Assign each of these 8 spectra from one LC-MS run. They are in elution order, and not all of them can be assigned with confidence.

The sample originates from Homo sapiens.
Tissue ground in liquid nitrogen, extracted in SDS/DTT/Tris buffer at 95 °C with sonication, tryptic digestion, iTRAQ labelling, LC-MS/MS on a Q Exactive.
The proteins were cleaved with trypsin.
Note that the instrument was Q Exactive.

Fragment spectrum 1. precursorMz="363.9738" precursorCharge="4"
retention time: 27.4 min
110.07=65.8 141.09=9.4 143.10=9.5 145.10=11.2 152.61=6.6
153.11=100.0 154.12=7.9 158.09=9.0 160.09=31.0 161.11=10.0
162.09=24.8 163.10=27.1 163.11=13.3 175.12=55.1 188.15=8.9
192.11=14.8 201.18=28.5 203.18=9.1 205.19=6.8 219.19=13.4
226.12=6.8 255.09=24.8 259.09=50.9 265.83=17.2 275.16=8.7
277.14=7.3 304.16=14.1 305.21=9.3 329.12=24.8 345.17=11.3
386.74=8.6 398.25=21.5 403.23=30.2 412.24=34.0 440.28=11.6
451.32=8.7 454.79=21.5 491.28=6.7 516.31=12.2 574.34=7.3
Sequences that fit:
- [iTRAQ8plex]-HRPQLLVER isolated at M+1, 99%
Intensity explained: 29%
Taxon: Homo sapiens
Order taken from the database: H1-Q4
Peak assignments: 110.07 is immonium H, 158.09 is y1-NH3+, 175.12 is y1+, 275.16 is b4+++, 304.16 is y2+, 403.23 is y3+, 412.24 is b4++, 516.31 is y4+

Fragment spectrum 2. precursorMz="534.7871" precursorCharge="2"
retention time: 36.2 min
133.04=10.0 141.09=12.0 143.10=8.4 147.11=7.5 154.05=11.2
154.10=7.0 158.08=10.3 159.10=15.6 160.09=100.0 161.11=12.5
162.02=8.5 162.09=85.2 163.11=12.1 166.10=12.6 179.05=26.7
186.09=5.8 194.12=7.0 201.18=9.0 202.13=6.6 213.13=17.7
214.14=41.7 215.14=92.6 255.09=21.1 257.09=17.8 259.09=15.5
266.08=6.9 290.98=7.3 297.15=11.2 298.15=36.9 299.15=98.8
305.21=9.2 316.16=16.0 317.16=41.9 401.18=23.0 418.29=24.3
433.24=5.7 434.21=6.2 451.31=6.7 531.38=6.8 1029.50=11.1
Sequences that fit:
- [iTRAQ8plex]-IISNASC[Carbamidomethyl], 45%
Peak assignments: 133.04 is immonium C(cam), 179.05 is y1+, 266.08 is y2+, 305.21 is intact tag, 418.29 is b1+, 531.38 is b2+

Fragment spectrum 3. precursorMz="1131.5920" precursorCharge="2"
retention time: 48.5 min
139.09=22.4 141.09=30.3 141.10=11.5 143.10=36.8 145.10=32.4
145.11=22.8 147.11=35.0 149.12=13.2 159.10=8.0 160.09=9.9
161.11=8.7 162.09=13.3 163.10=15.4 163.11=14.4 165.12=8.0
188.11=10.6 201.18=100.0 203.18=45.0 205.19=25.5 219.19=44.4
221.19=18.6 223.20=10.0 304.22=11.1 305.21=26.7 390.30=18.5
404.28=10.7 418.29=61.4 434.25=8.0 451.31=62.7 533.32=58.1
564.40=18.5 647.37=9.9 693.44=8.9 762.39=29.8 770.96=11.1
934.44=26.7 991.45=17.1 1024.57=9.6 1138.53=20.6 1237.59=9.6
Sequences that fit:
- [iTRAQ8plex]-IDNDGDGFVTTEELK[iTRAQ8plex] isolated at M+1, 99%
Intensity explained: 40%
Taxon: Homo sapiens
Order taken from the database: G5-D6, T10-E12
Peak assignments: 305.21 is intact tag, 390.30 is a1+, 418.29 is b1+, 451.31 is y1+, 533.32 is b2+, 564.40 is y2+, 647.37 is b3+, 693.44 is y3+, 762.39 is b4+, 934.44 is b6+, 991.45 is b7+, 1024.57 is y6+, 1138.53 is b8+, 1237.59 is b9+

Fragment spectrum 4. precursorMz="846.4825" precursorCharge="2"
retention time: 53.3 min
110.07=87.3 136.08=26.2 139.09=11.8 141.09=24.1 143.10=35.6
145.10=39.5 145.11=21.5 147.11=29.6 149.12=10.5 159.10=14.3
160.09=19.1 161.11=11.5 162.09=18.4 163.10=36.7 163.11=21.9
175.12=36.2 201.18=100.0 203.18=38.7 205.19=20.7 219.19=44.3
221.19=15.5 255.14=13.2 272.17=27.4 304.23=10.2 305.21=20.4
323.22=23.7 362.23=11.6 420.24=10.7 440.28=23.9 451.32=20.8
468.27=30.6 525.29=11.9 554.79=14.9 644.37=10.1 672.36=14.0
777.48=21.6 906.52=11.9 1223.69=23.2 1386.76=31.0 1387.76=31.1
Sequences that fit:
- [iTRAQ8plex]-YGFIEGHVVIPR isolated at M+1, 99%
Intensity explained: 34%
Taxon: Homo sapiens
Order taken from the database: G6-H7, V8-I10
Peak assignments: 110.07 is immonium H, 136.08 is immonium Y, 175.12 is y1+, 255.14 is y2-NH3+, 272.17 is y2+, 440.28 is a1+, 468.27 is b1+, 525.29 is b2+, 554.79 is b7++, 644.37 is a3+, 672.36 is b3+, 777.48 is y7+, 906.52 is y8+, 1223.69 is y11+

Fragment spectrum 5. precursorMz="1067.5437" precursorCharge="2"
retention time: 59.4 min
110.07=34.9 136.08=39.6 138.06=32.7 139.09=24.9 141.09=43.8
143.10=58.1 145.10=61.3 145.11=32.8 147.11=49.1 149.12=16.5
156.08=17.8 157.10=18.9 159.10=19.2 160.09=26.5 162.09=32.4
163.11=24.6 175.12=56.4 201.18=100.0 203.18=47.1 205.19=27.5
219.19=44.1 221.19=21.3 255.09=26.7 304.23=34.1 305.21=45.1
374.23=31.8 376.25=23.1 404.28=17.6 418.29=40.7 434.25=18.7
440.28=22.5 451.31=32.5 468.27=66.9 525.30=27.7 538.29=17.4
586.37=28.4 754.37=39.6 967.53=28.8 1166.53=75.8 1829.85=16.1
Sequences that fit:
- [iTRAQ8plex]-YGLTLDPEADSEYLSR isolated at M+1, 75%
Peak assignments: 136.08 is immonium Y, 175.12 is y1+, 440.28 is a1+, 468.27 is b1+, 525.30 is b2+, 538.29 is y4+, 754.37 is y6+, 967.53 is b6+, 1166.53 is y10+

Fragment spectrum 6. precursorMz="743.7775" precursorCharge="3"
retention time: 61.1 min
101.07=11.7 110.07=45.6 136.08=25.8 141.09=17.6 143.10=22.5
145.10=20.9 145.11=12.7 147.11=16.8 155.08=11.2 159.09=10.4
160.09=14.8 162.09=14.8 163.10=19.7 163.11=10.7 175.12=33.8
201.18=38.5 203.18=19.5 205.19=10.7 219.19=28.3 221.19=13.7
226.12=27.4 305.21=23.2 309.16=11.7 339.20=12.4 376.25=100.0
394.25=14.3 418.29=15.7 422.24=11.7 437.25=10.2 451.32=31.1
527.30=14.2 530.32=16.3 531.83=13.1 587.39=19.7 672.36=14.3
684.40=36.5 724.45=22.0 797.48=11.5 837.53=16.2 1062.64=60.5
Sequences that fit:
- [iTRAQ8plex]-APGPGLAQGLPQLHSLVLR isolated at M+1, 99%
Intensity explained: 53%
Taxon: Homo sapiens
Order taken from the database: P2-G3, P4-G5, A7-L10, P11-Q12, S15-L18
Peak assignments: 101.07 is immonium Q, 110.07 is immonium H, 155.08 is internal PG, 175.12 is y1+, 226.12 is internal PQ, 309.16 is internal PGPG, 339.20 is internal LPQ, 376.25 is b1+, 422.24 is internal PGPGL, 437.25 is internal HSLV, 530.32 is b3+, 531.83 is y9++, 587.39 is y5+, 684.40 is b5+, 724.45 is y6+, 797.48 is b6+, 837.53 is y7+, 1062.64 is y9+

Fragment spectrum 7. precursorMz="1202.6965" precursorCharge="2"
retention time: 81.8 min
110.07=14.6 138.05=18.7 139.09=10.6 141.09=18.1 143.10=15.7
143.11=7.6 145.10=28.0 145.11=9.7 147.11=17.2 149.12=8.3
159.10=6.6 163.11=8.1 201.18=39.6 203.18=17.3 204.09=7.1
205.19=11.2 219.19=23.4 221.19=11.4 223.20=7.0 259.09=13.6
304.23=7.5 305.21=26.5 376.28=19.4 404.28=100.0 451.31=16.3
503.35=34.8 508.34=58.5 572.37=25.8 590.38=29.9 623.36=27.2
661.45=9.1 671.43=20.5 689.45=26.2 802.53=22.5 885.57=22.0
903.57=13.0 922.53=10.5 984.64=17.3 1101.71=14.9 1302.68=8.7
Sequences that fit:
- [iTRAQ8plex]-VVSVLTVVHQDWLN[Deamidated]GK[iTRAQ8plex] isolated at M+1, 90%
Intensity explained: 64%
Taxon: Homo sapiens
Order taken from the database: H9-D11, W12-L13
Peak assignments: 110.07 is immonium H, 305.21 is intact tag, 376.28 is a1+, 404.28 is b1+, 451.31 is y1+, 503.35 is b2+, 508.34 is y2+, 572.37 is b3-H2O+, 590.38 is b3+, 623.36 is y3+, 661.45 is a4+, 671.43 is b4-H2O+, 689.45 is b4+, 802.53 is b5+, 885.57 is b6-H2O+, 903.57 is b6+, 922.53 is y5+, 984.64 is b7-H2O+, 1101.71 is b8+, 1302.68 is y8+

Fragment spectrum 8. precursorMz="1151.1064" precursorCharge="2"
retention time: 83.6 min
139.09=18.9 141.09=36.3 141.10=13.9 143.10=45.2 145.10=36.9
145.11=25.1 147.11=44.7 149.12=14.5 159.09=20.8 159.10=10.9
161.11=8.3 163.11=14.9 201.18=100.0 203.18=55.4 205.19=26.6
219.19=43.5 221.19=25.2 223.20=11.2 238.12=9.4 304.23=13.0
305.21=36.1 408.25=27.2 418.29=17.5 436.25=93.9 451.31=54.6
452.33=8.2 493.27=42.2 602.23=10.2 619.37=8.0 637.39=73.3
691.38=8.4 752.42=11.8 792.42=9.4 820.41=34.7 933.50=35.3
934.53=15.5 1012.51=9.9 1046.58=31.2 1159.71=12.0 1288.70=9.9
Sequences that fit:
- [iTRAQ8plex]-MGPTELLIEMEDWK[iTRAQ8plex] isolated at M+1, 99%
Intensity explained: 41%
Taxon: Homo sapiens
Order taken from the database: P3-T4, I8-E9, M10-E11
Peak assignments: 159.09 is immonium W, 408.25 is a1+, 436.25 is b1+, 451.31 is y1+, 493.27 is b2+, 637.39 is y2+, 691.38 is b4+, 752.42 is y3+, 792.42 is a5+, 820.41 is b5+, 933.50 is b6+, 1012.51 is y5+, 1046.58 is b7+, 1288.70 is b9+